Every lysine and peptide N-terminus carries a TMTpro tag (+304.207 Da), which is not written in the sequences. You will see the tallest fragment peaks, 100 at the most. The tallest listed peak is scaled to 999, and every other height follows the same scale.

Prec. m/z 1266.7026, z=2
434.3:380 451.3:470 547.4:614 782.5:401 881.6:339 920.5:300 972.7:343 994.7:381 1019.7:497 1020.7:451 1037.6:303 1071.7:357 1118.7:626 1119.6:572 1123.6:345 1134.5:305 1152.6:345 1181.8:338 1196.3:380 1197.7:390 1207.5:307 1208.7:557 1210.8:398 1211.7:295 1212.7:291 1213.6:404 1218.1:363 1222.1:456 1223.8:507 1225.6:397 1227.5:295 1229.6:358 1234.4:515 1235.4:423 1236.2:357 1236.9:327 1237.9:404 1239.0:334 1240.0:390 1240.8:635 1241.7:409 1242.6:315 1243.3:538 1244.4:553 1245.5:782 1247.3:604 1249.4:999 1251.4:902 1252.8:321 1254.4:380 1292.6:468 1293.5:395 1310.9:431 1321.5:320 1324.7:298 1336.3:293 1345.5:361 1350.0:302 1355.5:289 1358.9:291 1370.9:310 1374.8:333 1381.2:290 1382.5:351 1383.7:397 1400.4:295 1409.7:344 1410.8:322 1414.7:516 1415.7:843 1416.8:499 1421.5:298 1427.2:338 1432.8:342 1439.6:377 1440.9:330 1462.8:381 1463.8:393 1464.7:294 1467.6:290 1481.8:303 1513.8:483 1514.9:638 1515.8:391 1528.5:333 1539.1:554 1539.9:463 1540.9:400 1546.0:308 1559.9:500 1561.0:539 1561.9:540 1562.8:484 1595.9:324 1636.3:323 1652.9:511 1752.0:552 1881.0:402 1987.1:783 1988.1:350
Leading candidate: ELPEFVVYQEIVETTK
Confidence: high, 90%
Other possibilities: -
Modifications: only the fixed ones; Explained intensity: 14%; Cleavages seen: 10 of 15; Protein match: Probable ATP-dependent RNA helicase DHX37 (DHX37, Q8IY37); Protein positions: 975-990; Protein's organism: Homo sapiens; Residues the ladder does not order: P3-F5, Y8-Q9, E13-T15
Fragment matches: b1 (434.3) | y1 (451.3) | b2 (547.4) | y4 (782.5) | y5 (881.6) | b5 (920.5) | y6 (994.7) | b6 (1019.7) | b7 (1118.7) | y7 (1123.6) | b9 (1409.7) | b9+i (1410.8) | y9 (1414.7) | y10 (1513.8)

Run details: Sample species: Homo sapiens. Sample conditions: strain: HEK293T; material: cultured cells; extract: AHA-labelled newly synthesized proteins, streptavidin enrichment. The protein sample was treated with trypsin for digestion. For these measurements the instrument was Orbitrap Fusion Lumos and fragmentation was done by CID. Fragments were measured at unit resolution, so match them within 0.5 m/z.